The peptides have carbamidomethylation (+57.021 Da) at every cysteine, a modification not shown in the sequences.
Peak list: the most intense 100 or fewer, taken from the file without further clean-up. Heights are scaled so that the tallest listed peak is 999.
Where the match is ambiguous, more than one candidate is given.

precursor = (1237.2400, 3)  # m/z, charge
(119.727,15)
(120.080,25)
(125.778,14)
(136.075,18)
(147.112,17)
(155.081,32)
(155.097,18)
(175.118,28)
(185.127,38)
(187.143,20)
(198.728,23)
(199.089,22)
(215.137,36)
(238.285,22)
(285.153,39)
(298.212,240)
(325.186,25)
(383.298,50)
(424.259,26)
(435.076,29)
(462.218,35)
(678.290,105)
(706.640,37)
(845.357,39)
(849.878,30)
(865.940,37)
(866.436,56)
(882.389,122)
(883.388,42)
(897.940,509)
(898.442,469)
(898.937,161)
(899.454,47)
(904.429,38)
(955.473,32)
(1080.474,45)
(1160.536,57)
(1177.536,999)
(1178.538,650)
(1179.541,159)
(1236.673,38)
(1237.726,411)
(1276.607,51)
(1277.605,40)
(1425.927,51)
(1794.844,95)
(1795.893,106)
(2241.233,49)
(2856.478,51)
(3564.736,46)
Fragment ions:
- y1+ +K, 147.112
- y4+ +EEG, 462.218
- y6+ +SE, 678.290
- y8+ +GF, 882.389
- y10+ +PT, 1080.474
- y11+ +P, 1177.536
- y12+ +V, 1276.607
- internal TL-CO, 187.143
- internal TL, 215.137
- immonium F, 120.080
- y8+ iso1, 883.388
- y11+ iso1, 1178.538
- y11+ iso2, 1179.541
- y12+ iso1, 1277.605
Match: SSTPEDPAEAPRTLLEFETQSM[Oxidation]VPPTGFSEEEGK
Estimated probability: 60%
Observed mass: 3708.698 Da

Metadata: This one is from Homo sapiens. These are HCD spectra.